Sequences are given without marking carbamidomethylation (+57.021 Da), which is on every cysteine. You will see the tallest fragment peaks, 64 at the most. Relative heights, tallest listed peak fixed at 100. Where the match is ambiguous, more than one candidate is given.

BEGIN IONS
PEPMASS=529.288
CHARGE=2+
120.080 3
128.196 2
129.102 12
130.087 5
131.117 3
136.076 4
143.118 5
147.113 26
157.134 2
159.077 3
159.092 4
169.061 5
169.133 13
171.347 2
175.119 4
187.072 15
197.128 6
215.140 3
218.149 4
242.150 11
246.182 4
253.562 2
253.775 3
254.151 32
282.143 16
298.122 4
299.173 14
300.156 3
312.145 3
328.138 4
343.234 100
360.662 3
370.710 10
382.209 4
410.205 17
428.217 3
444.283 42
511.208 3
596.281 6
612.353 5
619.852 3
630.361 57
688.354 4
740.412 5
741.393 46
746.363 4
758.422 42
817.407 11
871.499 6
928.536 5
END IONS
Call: EGIQWTPVK, 99%
Modified residues: none; Molecular formula: C49H76N12O14; Monoisotopic mass: 1056.5604 Da; Share of listed intensity explained: 80%; Backbone bonds with an ion: 7 of 8; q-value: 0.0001; Protein: Myosin-IA (LOC113498484, A0A7E5W113); Location: 414-422
Peak identities: 129.102 y_1-H2O, 130.087 y_1-NH3, 147.113 y_1, 159.077 a_2, 159.092 immonium W, 169.061 b_2-H2O, 169.133 internal PV-CO, 187.072 b_2, 197.128 internal PV, 242.150 internal IQ, 246.182 y_2, 282.143 b_3-H2O, 299.173 internal GIQ, 300.156 b_3, 343.234 y_3, 370.710 y_6-H2O++, 410.205 b_4-H2O, 428.217 b_4, 444.283 y_4, 596.281 b_5-H2O, 612.353 y_5-H2O, 630.361 y_5, 740.412 y_6-H2O, 741.393 y_6-NH3, 758.422 y_6, 871.499 y_7

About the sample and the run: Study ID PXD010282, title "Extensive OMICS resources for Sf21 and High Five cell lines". The study covers Spodoptera frugiperda and Trichoplusia ni. The sample: strain: High Five; material: cells; extract: tryptic peptides, high pH reversed-phase prefractionated; method: MaxQuant Andromeda peak list, HCD FTMS. Protein cleavage by trypsin. Processing: isotope clusters collapsed and converted to charge 1; other peaks left as measured.